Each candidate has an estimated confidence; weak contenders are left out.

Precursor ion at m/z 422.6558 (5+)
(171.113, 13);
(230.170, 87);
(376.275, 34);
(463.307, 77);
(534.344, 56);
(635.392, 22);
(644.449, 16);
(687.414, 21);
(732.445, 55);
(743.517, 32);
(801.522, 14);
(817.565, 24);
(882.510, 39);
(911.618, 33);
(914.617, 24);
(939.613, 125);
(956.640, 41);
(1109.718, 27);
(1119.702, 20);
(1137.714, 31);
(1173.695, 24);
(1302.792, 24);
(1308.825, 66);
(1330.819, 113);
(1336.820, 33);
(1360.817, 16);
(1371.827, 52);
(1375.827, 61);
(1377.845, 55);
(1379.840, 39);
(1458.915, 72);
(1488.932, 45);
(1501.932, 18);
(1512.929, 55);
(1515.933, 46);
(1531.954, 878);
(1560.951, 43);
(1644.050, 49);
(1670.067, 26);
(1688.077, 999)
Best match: [TMT6plex]-RRPENPK[TMT6plex]PQDGK[TMT6plex]
Confidence: 0.90
Other contenders: none close
Mods: a TMT 6/10/11-plex tag on the N-terminus, a TMT 6/10/11-plex tag on K7 and a TMT 6/10/11-plex tag on K12 | Elemental formula: C83[13C]12H160N25[15N]3O25 | Precursor mass error: +0.1 ppm | Explained intensity: 7% | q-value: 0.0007 | Protein: Y-box-binding protein 1 (YBX1, P67809) | Species: Homo sapiens | Neutral mass: 2108.243 Da
Peak labels: 376.275 y1, 882.510 b5, 1336.820 b7, 1308.825 a7, 230.170 intact tag

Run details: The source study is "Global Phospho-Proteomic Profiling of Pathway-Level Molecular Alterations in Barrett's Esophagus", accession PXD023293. This one is from Homo sapiens. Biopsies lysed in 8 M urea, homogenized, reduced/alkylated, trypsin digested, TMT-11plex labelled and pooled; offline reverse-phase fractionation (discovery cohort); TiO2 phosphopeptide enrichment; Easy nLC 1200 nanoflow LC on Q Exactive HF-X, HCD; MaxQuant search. Sample details: material: esophageal biopsy; multiplexed: Barrett's esophagus, paired adjacent normal and non-Barrett's control biopsies. Protein cleavage by trypsin. Tandem mass spectra were obtained on Q Exactive HF-X. Fragment peaks have been charge-reduced to 1+ wherever their charge could be determined.